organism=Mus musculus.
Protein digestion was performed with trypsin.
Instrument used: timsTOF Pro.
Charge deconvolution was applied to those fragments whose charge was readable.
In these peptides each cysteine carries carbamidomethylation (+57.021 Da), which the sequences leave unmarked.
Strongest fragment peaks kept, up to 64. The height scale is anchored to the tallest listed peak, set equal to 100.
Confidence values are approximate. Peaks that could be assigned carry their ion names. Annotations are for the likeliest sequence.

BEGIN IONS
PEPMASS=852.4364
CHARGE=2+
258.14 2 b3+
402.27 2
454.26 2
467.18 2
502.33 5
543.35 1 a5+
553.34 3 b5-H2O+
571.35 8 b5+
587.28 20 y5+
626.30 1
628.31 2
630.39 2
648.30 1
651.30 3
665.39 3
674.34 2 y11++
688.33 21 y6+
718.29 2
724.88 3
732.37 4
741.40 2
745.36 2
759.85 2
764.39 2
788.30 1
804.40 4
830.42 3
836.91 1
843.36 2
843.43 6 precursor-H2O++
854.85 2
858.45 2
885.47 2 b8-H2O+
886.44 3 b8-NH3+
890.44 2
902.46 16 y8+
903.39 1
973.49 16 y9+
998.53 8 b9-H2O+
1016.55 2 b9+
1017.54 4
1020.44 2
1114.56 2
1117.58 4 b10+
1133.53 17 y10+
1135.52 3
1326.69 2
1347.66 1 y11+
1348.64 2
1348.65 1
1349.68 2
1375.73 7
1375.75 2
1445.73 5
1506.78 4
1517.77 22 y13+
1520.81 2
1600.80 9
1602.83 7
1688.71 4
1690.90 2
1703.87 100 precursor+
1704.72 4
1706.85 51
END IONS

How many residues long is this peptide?
Its length is 15 residues.

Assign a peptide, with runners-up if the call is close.
SVAVK[+86.0368]CATITPDEAR (strong)

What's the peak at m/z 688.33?
For m/z 688.33, the assignment is y6+: the last 6 residues (TPDEAR), charge 1+.

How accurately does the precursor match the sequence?
The m/z should be 852.4353 in theory, so the error is +1.3 ppm.

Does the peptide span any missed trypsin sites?
No missed sites.